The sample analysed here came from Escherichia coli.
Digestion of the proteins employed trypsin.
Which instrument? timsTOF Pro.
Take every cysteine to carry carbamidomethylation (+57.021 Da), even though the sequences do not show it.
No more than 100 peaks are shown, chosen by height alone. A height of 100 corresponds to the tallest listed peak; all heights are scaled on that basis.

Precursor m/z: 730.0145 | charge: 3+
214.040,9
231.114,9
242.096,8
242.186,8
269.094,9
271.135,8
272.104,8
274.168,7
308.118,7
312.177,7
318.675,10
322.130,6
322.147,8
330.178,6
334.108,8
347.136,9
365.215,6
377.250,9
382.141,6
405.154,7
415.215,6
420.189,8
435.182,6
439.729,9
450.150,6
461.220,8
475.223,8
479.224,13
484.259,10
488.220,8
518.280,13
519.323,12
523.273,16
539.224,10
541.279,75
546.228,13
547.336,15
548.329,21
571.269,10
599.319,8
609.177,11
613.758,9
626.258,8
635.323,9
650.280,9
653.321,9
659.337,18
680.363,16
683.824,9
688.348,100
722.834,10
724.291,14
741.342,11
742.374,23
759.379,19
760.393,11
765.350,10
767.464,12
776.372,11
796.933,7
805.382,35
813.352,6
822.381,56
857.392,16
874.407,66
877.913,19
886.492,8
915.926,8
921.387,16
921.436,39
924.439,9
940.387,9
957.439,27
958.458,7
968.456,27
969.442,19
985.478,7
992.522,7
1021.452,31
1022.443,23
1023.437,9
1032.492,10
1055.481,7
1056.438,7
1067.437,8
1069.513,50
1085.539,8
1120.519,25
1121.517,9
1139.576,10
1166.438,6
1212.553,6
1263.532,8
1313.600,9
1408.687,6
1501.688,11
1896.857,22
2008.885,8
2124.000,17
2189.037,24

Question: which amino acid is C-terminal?
The residue is arginine (R).

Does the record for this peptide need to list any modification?
Yes. Present: oxidation on M11.

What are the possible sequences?
#1 KYAALCDVFVM[Oxidation]DAFGTAHR [99%]

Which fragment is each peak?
[(688.348, "y6"), (541.279, "y5"), (874.407, "y8"), (822.381, "b7"), (921.436, "b8"), (1021.452, "y9"), (1120.519, "y10"), (742.374, "y7-NH3"), (1896.857, "y17"), (759.379, "y7"), (877.913, "y15^2+"), (857.392, "y8-NH3"), (523.273, "y5-H2O"), (741.342, "y13^2+"), (484.259, "y4"), (1121.517, "y10 iso1"), (683.824, "y12^2+"), (461.220, "b8^2+"), (312.177, "y2"), (274.168, "b5^2+")]

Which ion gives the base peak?
At m/z 688.348: y6, corresponding to the last 6 residues (FGTAHR), charge 1+.

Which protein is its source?
Phosphoglycerate kinase (pgk, Q8XD03), residues 128 to 146.

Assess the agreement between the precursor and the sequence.
The calculated m/z comes out at 730.0153, for an error of -1.1 ppm.